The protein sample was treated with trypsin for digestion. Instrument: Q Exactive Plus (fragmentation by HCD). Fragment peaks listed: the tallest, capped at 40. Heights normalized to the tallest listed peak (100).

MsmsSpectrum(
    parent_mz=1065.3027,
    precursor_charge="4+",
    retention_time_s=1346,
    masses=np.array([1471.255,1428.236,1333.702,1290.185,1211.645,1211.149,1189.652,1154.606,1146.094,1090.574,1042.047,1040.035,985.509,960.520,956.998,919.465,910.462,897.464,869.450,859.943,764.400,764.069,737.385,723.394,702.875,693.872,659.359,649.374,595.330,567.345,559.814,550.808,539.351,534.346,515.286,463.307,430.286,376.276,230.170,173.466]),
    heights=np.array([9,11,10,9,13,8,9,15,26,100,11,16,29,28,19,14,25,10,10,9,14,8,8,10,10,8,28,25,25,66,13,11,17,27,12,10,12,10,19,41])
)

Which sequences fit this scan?
[TMT6plex]-LSHPPQGTAAQSSTSGTIQPLGPPSADRETVPVDDASK[TMT6plex] (very high)

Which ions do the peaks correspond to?
cleaved tag = 230.170 | y1 = 376.276 | b2 = 430.286 | y2 = 463.307 | b8-H2O 2+ = 515.286 | y3 = 534.346 | a3 = 539.351 | b9-H2O 2+ = 550.808 | b9 2+ = 559.814 | b3 = 567.345 | b10 2+ = 595.330 | y4 = 649.374 | b11 2+ = 659.359 | b12-H2O 2+ = 693.872 | b12 2+ = 702.875 | y11 2+ = 723.394 | b13-H2O 2+ = 737.385 | y5 = 764.400 | y14 2+ = 859.943 | b17-H2O 2+ = 910.462 | b17 2+ = 919.465 | y16 2+ = 956.998 | y7 = 960.520 | y17 2+ = 985.509 | b19 2+ = 1040.035 | y18 2+ = 1042.047 | y19 2+ = 1090.574 | y20-NH3 2+ = 1146.094 | y20 2+ = 1154.606 | b10 = 1189.652 | y21 2+ = 1211.149 | y21 2+ isotope = 1211.645 | y23 2+ = 1290.185 | y24 2+ = 1333.702 | y27 2+ = 1471.255

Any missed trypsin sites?
1 in total, after R28.

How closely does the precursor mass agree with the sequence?
The calculated m/z is 1065.3053, so the error is -2.4 ppm.

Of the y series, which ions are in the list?
y1, y2, y3, y4, y5, y7, y11, y14, y16, y17, y18, y19, y20, y21, y23, y24 and y27.

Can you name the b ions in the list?
b2, b3, b9, b10, b11, b12, b17 and b19.